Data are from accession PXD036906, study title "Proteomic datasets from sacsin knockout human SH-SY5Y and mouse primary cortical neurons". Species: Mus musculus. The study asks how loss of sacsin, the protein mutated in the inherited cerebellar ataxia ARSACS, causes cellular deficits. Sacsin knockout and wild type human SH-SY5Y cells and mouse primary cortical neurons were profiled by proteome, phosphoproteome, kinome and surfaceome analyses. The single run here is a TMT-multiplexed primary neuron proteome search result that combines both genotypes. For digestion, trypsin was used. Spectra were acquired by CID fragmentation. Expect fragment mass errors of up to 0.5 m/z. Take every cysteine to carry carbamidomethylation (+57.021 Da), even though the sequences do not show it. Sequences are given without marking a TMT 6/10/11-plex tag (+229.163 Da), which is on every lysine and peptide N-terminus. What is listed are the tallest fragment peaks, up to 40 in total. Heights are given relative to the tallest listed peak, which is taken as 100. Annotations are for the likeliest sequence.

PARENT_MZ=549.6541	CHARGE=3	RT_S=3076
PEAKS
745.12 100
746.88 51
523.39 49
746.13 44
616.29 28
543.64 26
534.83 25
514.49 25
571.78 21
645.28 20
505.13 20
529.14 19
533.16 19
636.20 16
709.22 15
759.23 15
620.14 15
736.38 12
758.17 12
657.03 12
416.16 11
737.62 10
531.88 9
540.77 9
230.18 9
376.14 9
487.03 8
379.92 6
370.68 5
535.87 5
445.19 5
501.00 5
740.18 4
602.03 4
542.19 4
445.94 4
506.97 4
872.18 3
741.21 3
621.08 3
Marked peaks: b5-H2O++ (370.68), y1 (376.14), b2 (416.16), y5++ (445.19), y2 (505.13), b7++ (514.49), b3 (529.14), parent-H2O+++ (543.64), b8++ (571.78), y3-H2O (602.03), y8++ (616.29), y3 (620.14), y3 13C (621.08), b9++ (636.20), b4 (657.03), b5-H2O (740.18), b5 (758.17), y4-NH3 (759.23)
Proposed peptide: GELQTIRDEK (confidence 0.99)
PTMs: only the fixed ones
Chemical formula: C65[13C]8H125N17[15N]2O23
Share of listed intensity explained: 38%
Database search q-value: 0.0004
Taxon: Mus musculus